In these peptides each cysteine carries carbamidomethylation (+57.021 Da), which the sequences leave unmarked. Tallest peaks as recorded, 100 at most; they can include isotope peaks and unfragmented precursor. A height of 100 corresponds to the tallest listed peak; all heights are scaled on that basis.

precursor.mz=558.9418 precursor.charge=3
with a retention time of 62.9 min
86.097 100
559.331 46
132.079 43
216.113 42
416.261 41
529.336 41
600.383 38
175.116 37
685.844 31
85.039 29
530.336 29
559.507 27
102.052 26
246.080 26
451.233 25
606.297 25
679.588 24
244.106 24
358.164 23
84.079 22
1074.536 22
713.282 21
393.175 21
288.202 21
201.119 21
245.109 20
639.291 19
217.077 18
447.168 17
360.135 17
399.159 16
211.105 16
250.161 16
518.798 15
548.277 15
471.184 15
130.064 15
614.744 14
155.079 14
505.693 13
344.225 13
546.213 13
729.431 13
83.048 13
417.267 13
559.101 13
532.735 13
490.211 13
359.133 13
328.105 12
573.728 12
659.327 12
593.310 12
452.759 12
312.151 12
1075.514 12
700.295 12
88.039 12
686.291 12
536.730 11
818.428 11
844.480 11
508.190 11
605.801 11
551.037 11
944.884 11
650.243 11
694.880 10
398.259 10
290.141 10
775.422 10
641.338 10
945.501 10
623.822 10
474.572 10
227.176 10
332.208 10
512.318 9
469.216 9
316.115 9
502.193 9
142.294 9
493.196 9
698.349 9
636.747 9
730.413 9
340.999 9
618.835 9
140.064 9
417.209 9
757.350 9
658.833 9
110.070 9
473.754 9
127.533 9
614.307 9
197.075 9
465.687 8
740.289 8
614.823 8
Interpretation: GWDAK[Carbamyl]ETDEALQLR (90%)
Modified residues: carbamylation on K5; Elemental formula: C71H111N21O26; Error: +1.6 ppm; Matched intensity: 32%; Bonds covered: 10 of 13; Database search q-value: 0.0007
Peak annotations:
  86.097 L/I immonium
  88.039 D immonium
  175.116 y1
  216.113 a2
  244.106 b2
  288.202 y2
  316.115 internal-DEA
  359.133 b3
  416.261 y3
  417.267 y3 M+1
  512.318 y4-NH3
  529.336 y4
  530.336 y4 M+1
  573.728 b10^2+
  600.383 y5
  614.307 y10-H2O^2+
  614.823 y10-NH3^2+
  658.833 y11^2+
  713.282 b6-NH3
  729.431 y6
  945.501 y8
  1074.536 y9

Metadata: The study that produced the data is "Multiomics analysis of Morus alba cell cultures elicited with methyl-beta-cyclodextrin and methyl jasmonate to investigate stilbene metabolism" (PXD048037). Organism(s): Morus alba. Sample details: material: suspension culture cells; extract: total protein, phenol extraction, tryptic digest. Protein digestion was performed with trypsin. Spectra from 6550 iFunnel Q-TOF LC/MS, fragmentation method CID.